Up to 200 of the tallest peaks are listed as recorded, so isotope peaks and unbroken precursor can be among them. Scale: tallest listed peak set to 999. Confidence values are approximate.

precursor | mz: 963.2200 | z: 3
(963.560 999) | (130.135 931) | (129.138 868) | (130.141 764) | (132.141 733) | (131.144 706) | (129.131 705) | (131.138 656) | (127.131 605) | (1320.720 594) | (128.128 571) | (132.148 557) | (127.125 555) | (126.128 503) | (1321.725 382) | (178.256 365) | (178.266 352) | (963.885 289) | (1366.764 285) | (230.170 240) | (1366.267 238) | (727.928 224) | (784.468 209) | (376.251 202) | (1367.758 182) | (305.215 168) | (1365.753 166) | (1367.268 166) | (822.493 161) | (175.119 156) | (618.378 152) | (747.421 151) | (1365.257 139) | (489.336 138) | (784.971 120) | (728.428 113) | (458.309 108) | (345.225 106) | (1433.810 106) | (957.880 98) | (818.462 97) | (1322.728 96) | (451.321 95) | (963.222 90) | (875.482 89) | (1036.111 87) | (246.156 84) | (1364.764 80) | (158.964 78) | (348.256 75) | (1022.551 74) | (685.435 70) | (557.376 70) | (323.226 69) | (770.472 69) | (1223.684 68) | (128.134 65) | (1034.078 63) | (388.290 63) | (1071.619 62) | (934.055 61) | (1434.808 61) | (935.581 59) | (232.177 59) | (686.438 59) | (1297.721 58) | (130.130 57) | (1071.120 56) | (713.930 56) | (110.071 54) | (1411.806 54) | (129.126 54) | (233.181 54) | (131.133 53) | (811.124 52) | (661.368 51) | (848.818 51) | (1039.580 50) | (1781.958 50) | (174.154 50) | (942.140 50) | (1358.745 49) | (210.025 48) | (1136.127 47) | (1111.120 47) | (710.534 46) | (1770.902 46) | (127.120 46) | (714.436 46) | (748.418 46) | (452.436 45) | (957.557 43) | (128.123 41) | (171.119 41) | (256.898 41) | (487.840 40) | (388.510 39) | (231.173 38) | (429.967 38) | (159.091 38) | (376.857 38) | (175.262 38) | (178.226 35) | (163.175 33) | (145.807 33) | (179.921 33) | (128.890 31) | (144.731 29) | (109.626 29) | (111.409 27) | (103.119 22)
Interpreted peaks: y1 +R (175.119), y2 +A (246.156), y3 +V (345.225), y4 +I (458.309), y5 +V (557.376), y6 +Q (685.435), y7 +H (822.493), y8 +L (935.581), y11 +PC[+57.0215]Q (1320.720), y12 +L (1433.810), y16++ (1071.120), b1 +[+304.2071]-A (376.251), b2 +L (489.336), b3 +E (618.378), b4 +E (747.421), b5 +A (818.462), b6 +G (875.482), b7 +F (1022.551), b8++ +K[+304.2071] (727.928), b9++ +L (784.468), a1 (348.256), precursor+++ (963.222), Imm-H (110.071), tag ion (305.215), reporter ion (126.128), reporter ion (127.120), reporter ion (127.125), reporter ion (127.131), reporter ion (128.123), reporter ion (128.128), reporter ion (128.134), reporter ion (129.126), reporter ion (129.131), reporter ion (129.138), reporter ion (130.130), reporter ion (130.135), reporter ion (130.141), reporter ion (131.133), reporter ion (131.138), reporter ion (131.144), reporter ion (132.141), reporter ion (132.148), y6 isotope (686.438), b8++ isotope (728.428), b4 isotope (748.418), b9++ isotope (784.971), y16++ isotope (1071.619), y11 isotope (1321.725), y11 2nd isotope (1322.728), y12 isotope (1434.808)
Proposed sequence: [+304.2071]-ALEEAGFK[+304.2071]LPC[+57.0215]QLHQVIVAR
Estimated probability: 0.99
Formula: C118[13C]14H217N31[15N]4O34S
Theoretical neutral mass: 2886.6399 Da
Precursor mass error: -0.6 ppm
Backbone bonds with an ion: 17 of 19
Protein: Calpain-2 catalytic subunit (Capn2, O08529)
Protein's organism: Mus musculus
Observed mass: 2886.638 Da
Residues the ladder does not order: P10-Q12

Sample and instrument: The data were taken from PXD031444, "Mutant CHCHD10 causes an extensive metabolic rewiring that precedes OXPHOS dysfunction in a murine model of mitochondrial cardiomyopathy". The analysed material came from Mus musculus. Protease: trypsin. MS instrument: Orbitrap Fusion Lumos | fragmentation: HCD.